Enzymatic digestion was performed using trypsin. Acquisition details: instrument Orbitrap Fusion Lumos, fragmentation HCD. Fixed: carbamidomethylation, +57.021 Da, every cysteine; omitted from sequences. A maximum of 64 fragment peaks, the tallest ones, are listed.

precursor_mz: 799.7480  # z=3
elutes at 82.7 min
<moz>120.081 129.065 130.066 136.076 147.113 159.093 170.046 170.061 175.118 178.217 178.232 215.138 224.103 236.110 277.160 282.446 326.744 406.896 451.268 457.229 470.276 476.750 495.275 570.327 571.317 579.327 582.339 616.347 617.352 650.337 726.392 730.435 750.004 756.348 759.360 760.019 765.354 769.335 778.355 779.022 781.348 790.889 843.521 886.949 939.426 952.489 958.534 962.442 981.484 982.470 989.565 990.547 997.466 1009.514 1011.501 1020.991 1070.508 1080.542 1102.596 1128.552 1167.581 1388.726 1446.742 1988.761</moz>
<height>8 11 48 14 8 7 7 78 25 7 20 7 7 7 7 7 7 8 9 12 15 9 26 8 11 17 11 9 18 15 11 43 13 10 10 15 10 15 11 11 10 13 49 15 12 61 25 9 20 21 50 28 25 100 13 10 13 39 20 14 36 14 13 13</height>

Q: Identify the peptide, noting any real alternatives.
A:
  RDVVFLIDGSQSAGPEFQYIR, probability 99%

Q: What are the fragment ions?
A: 120.08 is immonium F | 129.07 is internal AG | 136.08 is immonium Y | 175.12 is y1 | 451.27 is y3 | 470.28 is b4 | 476.75 is y7^2+ | 579.33 is y4 | 617.35 is b5 | 650.34 is b12-H2O^2+ | 726.39 is y5 | 730.44 is b6 | 843.52 is b7 | 952.49 is y7 | 958.53 is b8 | 1009.51 is y8 | 1080.54 is y9 | 1102.60 is b10 | 1167.58 is y10 | 1388.73 is b13

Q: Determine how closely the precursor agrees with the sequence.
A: Calculated m/z 799.7448 implies an error of +4.0 ppm.

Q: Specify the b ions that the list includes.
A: b4, b5, b6, b7, b8, b10 and b13.